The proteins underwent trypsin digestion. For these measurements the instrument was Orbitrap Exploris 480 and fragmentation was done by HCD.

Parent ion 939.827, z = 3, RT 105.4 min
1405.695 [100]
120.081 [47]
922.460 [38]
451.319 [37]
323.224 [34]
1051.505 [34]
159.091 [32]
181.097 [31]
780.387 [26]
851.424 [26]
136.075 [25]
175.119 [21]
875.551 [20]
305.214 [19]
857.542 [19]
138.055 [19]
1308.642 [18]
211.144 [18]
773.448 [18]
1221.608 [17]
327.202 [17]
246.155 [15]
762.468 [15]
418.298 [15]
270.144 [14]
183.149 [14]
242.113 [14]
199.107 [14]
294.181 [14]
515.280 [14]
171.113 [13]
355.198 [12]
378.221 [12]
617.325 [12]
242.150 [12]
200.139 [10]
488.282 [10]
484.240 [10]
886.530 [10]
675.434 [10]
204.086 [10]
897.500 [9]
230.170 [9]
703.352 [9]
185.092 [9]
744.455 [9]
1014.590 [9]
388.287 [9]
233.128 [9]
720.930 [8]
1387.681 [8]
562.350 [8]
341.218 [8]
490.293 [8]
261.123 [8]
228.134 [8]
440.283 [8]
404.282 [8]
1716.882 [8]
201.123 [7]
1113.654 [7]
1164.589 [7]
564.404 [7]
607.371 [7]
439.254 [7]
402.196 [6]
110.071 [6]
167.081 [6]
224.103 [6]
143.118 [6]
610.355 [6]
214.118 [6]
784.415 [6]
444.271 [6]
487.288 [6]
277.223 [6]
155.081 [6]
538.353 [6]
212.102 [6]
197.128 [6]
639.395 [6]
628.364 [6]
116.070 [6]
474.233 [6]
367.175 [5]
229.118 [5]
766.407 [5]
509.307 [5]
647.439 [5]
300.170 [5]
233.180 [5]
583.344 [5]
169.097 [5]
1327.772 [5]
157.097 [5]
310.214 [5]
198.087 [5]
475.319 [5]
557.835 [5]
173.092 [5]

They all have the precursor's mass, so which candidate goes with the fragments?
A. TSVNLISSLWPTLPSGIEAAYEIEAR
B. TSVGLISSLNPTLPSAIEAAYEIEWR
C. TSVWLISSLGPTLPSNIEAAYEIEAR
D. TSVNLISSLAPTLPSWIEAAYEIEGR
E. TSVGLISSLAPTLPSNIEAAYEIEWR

Select A (TSVNLISSLWPTLPSGIEAAYEIEAR). The number of matched b and y ions is 17 for A, 1 for B, 10 for C, 5 for D and 1 for E.

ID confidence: near certain
Fragment assignments:
ion	m/z
y13	1405.695
y8	922.460
y9	1051.505
imm. W	159.091
y6	780.387
y7	851.424
imm. Y	136.075
y1	175.119
y12	1308.642
y11	1221.608
internal VNL	327.202
y2	246.155
b3-H2O	270.144
internal PSG	242.113
b5	515.280
internal LPSG	355.198
y5	617.325
y4	488.282
internal PSGIE	484.240
b9-H2O	897.500
y13++	703.352
y13-H2O	1387.681
internal NLI	341.218
internal VNLI	440.283
y16	1716.882
y10	1164.589
b4	402.196
internal PSG-H2O	224.103
b6-H2O	610.355
b8-H2O	784.415
a5	487.288
b6	628.364
internal SSLW	474.233